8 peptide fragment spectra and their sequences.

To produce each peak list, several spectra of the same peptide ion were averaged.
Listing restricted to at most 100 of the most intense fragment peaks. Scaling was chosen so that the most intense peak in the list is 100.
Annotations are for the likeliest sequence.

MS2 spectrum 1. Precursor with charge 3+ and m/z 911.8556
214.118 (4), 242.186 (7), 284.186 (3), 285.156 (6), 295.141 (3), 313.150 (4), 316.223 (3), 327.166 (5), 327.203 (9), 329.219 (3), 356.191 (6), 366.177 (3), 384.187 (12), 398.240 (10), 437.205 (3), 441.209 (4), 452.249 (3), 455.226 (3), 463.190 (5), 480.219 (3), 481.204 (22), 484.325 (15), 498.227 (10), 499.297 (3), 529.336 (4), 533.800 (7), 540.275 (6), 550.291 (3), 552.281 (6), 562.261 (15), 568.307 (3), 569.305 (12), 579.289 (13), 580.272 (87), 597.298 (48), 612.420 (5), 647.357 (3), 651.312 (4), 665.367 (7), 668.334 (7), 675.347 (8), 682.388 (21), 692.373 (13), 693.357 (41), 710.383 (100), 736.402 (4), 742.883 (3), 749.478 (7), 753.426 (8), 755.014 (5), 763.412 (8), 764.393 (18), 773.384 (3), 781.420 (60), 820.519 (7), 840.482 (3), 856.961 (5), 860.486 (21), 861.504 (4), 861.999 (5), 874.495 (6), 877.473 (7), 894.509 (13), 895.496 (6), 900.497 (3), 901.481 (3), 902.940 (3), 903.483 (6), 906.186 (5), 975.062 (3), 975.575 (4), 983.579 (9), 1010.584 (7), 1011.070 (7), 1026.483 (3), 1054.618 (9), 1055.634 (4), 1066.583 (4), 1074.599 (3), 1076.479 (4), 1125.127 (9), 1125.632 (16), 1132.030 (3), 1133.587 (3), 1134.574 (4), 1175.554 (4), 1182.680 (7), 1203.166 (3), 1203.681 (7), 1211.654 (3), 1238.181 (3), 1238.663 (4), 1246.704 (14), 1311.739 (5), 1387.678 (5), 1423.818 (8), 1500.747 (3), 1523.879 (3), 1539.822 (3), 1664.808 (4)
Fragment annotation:
y4	484.33
y5	612.42
y6	749.48
y7	820.52
y8	983.58
y9	1054.62
y10	1182.68
y15^2	861.50
y17^2	975.06
y18^2	1010.58
y19^2	1074.60
y20^2	1125.13
y22^2	1203.17
y23^2	1246.70
b2	242.19
b3	329.22
b12	1211.65
b14	1423.82
b16^2	840.48
b21^2	1125.63
y13-17^2	753.43
y23-17^2	1238.18
b9-18	895.50
b11-17	1066.58
b11-17^2	533.80
b13-17^2	647.36
precursor-17^3	906.19
y15^2 isotope	862.00
y17^2 isotope	975.58
y18^2 isotope	1011.07
y9 isotope	1055.63
y22^2 isotope	1203.68
y23-17^2 isotope	1238.66
First choice: LKSGVTQAQVAQVLQQAYAHKPLVR - confident

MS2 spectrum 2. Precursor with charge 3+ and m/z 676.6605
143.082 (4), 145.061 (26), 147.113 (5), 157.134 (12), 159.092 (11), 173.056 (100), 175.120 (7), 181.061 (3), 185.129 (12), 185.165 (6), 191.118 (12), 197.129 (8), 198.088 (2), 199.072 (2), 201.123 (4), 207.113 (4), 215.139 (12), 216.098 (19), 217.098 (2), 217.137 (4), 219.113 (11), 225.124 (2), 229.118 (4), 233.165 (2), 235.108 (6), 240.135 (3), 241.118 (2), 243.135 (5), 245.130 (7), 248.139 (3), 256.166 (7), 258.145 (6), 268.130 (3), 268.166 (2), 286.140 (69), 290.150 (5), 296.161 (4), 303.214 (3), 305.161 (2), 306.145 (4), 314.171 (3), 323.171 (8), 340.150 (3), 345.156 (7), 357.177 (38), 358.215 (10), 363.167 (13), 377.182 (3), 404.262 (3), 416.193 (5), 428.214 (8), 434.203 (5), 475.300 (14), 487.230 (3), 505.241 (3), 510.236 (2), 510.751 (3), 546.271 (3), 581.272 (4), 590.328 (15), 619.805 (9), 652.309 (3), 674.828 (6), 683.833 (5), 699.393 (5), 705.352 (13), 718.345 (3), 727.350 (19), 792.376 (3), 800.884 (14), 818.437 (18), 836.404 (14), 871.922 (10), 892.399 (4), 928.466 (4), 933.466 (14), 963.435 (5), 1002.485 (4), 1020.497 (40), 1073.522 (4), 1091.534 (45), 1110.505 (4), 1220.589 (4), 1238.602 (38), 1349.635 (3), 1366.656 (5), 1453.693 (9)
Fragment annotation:
y1	147.11
y2	303.21
y3	404.26
y4	475.30
y5	590.33
y6	705.35
y7	818.44
y8	933.47
y9	1020.50
y9^2	510.75
y10	1091.53
y10^2	546.27
y11	1238.60
y11^2	619.81
y12	1366.66
y12^2	683.83
y13	1453.69
y13^2	727.35
y14^2	800.88
y15^2	836.40
y16^2	871.92
y17^2	928.47
b1	173.06
b2	286.14
b3	357.18
b4	428.21
y9-18	1002.49
y10-18	1073.52
y11-18	1220.59
y12-17	1349.64
y12-18^2	674.83
y13-18^2	718.35
y14-17^2	792.38
b2-18	268.13
a1	145.06
a2	258.15
internal AA	143.08
internal LA-28	157.13
internal LA	185.13
internal AF-28	191.12
internal SQ-18	198.09
internal DL-28	201.12
internal FS-28	207.11
internal SQ	216.10
internal FS-18	217.10
internal AF	219.11
internal DL	229.12
internal FS	235.11
internal LAA	256.17
internal AAF	290.15
internal AFS	306.15
internal FSQ-18	345.16
internal FSQ	363.17
internal AAFS	377.18
internal AFSQ	434.20
internal FSQF	510.24
First choice: [+43.0058]-ELAAFSQFASDLDDATRK - confident

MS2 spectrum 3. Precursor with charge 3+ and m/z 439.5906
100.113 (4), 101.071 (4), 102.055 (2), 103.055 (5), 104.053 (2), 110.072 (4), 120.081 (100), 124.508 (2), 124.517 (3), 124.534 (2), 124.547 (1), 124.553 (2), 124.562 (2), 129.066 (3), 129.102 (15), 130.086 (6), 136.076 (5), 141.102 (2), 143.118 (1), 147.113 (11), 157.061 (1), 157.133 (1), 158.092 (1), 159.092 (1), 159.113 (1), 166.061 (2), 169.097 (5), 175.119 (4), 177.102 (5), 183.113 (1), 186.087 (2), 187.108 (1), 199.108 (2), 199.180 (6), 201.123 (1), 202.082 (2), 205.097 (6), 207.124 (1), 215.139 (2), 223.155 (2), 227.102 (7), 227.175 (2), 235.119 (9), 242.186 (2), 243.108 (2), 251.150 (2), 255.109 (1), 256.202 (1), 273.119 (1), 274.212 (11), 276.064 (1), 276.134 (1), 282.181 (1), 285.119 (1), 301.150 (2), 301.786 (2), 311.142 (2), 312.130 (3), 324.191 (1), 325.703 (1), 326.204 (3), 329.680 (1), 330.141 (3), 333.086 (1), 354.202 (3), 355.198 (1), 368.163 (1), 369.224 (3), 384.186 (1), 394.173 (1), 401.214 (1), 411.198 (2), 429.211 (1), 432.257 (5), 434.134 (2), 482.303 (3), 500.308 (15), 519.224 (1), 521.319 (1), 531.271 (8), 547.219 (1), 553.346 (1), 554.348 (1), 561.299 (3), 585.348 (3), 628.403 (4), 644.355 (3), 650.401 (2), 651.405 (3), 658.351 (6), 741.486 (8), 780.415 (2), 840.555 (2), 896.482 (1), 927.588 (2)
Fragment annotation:
y1	147.11
y2	274.21
y4	500.31
y5	628.40
y6	741.49
y7	840.56
y8	927.59
y9^2	521.32
y11^2	585.35
b2	205.10
b3	276.13
y1-18	129.10
y1-17	130.09
y2-18	256.20
y4-18	482.30
a2	177.10
internal GA-28	101.07
internal GA	129.07
internal AN-28	158.09
internal SV-28	159.11
internal SV-18	169.10
internal AN	186.09
internal SV	187.11
internal PE-28	199.11
internal NS	202.08
internal PE	227.10
internal LK	242.19
internal GAN	243.11
internal ANS-18	255.11
internal ANS	273.12
internal NSV	301.15
internal GANS	330.14
internal PEI[+14.0157]	354.20
internal KPE	355.20
immonium E	102.06
immonium F	120.08
First choice: FGANSVLKPEI[+14.0157]K - confident

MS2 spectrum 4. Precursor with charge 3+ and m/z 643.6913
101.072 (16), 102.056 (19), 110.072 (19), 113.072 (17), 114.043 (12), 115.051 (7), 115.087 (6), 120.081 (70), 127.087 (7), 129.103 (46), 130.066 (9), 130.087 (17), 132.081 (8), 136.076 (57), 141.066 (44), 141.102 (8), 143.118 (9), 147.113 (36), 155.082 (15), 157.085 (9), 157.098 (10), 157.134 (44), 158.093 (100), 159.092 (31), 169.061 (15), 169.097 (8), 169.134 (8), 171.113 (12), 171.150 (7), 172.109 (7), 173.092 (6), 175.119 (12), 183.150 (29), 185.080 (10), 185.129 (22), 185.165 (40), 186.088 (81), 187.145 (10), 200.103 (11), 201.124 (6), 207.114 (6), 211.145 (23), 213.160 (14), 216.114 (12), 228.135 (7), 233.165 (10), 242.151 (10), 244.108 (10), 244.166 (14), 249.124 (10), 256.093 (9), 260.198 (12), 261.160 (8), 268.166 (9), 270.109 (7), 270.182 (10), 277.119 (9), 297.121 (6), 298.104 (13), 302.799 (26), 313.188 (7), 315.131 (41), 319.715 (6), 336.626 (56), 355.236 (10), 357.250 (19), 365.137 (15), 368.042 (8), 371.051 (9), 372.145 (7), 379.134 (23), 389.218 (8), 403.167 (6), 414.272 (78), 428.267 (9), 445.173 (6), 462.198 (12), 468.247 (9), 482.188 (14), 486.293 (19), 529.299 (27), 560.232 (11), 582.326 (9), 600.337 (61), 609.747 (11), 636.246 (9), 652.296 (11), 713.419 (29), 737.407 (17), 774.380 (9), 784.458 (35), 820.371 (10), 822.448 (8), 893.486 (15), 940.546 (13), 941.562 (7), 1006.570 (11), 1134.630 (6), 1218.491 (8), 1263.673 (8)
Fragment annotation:
y1	147.11
y2	260.20
y4	486.29
y7	822.45
y8	893.49
y9	1006.57
y10	1134.63
y11	1263.67
y13^2	737.41
b2	213.16
b3	270.18
y1-18	129.10
y1-17	130.09
a2	185.17
immonium Q	101.07
immonium E	102.06
immonium H	110.07
immonium W	159.09
First choice: VLGWPLEQLAAQHPELK - probable

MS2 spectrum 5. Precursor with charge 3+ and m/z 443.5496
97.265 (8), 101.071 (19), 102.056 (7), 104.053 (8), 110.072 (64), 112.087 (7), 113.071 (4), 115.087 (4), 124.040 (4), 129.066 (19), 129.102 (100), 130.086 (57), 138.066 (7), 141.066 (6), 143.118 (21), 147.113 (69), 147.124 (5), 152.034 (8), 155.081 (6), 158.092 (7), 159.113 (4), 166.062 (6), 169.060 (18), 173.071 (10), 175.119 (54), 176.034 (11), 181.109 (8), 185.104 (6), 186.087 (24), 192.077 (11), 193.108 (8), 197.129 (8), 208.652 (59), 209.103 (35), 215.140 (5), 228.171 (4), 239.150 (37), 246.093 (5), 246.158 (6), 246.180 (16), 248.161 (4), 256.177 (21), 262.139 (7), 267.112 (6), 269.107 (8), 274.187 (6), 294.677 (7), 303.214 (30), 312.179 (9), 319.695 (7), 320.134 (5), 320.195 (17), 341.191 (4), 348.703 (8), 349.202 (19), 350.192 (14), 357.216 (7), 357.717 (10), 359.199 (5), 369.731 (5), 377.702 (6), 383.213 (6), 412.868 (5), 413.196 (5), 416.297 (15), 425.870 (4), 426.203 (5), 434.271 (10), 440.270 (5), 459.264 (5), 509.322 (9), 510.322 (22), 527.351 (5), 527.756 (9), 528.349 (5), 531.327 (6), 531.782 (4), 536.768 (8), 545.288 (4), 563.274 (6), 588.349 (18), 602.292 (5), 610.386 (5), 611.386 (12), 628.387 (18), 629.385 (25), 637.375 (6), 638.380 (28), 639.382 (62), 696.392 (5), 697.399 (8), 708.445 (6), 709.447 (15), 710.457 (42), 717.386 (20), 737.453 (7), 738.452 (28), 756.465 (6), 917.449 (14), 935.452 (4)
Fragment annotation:
y1	175.12
y2	303.21
y3	416.30
y3^2	208.65
y4	531.33
y5	588.35
y5^2	294.68
y6	717.39
y6^2	359.20
y7	935.45
y8^2	536.77
b2	186.09
y6-18^2	350.19
y7-18	917.45
y8-18^2	527.76
y9-18^2	563.27
b2-17	169.06
a2	158.09
internal DIK	357.22
immonium Q	101.07
immonium E	102.06
immonium H	110.07
immonium R-17	112.09
First choice: GQAHW[+31.9898]EGDIKR - confident

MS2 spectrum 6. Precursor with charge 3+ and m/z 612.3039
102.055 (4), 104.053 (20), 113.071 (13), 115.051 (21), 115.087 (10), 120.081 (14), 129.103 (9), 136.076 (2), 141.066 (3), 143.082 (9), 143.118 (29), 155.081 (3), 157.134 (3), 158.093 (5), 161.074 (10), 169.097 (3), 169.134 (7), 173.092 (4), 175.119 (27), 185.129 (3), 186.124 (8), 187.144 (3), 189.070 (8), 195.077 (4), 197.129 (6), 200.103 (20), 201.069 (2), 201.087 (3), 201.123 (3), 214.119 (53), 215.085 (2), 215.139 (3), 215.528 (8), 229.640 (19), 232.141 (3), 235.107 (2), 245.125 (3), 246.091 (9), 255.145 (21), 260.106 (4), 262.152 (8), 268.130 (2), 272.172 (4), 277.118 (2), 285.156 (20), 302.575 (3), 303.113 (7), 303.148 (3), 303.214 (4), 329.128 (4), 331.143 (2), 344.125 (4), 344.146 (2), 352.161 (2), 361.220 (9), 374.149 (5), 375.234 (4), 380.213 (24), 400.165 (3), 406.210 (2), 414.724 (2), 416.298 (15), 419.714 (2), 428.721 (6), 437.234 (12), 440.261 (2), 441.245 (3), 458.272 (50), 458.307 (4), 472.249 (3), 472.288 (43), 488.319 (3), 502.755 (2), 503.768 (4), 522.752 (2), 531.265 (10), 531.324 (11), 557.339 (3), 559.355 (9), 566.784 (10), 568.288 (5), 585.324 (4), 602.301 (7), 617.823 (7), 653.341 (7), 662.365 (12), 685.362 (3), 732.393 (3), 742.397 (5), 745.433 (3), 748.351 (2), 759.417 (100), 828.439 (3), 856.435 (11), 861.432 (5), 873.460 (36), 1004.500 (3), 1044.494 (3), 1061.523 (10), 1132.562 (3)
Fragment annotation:
y1	175.12
y2	303.21
y3	416.30
y4	531.32
y5	662.37
y6	759.42
y6^2	380.21
y7	873.46
y7^2	437.23
y8	1004.50
y8^2	502.76
y9	1061.52
y9^2	531.27
y10	1132.56
y10^2	566.78
y11^2	602.30
y1-17	158.09
y6-17	742.40
y7-17	856.44
y7-17^2	428.72
y9-17	1044.49
y9-17^2	522.75
a1	102.06
internal AAG	200.10
internal AGM	260.11
internal GMN	303.11
internal AAGM	331.14
internal PMD	344.13
internal AGMN	374.15
internal GMNP	400.17
immonium M	104.05
First choice: EGM[+15.9949]KAVAAGMNPMDLKR - confident

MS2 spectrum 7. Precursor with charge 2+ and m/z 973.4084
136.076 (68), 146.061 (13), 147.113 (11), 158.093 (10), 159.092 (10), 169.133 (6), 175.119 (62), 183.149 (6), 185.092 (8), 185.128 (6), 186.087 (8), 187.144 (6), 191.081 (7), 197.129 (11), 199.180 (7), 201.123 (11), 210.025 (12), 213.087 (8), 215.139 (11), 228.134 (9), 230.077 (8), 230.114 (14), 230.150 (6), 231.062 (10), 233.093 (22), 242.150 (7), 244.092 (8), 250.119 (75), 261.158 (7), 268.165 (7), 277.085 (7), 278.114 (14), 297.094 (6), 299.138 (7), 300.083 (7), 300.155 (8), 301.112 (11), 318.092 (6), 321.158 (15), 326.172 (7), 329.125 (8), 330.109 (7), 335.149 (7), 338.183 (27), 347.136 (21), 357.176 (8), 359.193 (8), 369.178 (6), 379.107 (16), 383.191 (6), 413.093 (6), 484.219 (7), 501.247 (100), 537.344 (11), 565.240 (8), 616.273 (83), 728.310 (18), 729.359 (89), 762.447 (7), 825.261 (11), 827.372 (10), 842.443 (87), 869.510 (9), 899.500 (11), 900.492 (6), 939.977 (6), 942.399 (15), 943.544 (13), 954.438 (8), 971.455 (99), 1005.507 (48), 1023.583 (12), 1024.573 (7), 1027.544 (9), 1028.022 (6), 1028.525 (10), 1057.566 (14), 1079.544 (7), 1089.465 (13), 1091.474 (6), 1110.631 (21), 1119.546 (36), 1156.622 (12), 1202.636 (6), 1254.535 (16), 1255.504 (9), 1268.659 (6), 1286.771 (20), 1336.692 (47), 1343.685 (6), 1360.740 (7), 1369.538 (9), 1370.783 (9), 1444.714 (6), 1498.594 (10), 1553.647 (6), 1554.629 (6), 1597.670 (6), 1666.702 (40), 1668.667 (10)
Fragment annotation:
y1	175.12
y2	338.18
y3	501.25
y4	616.27
y5	729.36
y6	842.44
y7	1005.51
y8	1119.55
b2	278.11
y1-17	158.09
y2-17	321.16
y3-17	484.22
a2	250.12
immonium Y	136.08
First choice: NYCVEDCNYLLDYYR - confident

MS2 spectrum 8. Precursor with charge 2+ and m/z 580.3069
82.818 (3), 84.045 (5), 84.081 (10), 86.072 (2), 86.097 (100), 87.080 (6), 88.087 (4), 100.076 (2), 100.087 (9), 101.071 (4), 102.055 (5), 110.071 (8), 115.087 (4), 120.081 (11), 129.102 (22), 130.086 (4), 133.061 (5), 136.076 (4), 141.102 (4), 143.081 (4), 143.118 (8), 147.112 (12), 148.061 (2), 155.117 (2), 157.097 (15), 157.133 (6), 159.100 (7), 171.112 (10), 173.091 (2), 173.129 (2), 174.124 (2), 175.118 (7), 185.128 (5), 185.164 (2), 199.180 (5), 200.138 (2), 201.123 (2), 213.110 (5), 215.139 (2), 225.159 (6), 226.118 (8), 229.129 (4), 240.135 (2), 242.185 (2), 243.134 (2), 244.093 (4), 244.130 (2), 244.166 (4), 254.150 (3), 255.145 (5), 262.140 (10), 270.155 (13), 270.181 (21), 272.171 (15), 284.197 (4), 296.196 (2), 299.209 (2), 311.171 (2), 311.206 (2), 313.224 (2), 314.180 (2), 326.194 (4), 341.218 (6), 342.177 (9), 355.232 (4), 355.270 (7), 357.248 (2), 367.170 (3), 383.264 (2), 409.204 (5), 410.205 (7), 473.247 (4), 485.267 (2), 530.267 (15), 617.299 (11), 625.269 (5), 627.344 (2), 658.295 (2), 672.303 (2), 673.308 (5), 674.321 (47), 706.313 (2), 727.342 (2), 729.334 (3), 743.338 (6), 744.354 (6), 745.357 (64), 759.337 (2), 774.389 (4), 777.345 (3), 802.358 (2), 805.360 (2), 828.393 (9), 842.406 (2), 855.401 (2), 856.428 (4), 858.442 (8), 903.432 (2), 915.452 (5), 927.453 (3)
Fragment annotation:
y1	175.12
y2	272.17
y5	473.25
y6	530.27
y7	617.30
y8	674.32
y9	745.36
b2	157.10
b3	270.18
y2-17	255.15
y3-17	342.18
y9-18	727.34
a2	129.10
a3	242.19
internal GL-28	143.12
internal GL	171.11
immonium L/I	86.10
First choice: VGLI[+31.9898]AGSGGGSPR - confident

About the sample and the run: Taxonomy: Escherichia coli. Fragmentation mode: HCD.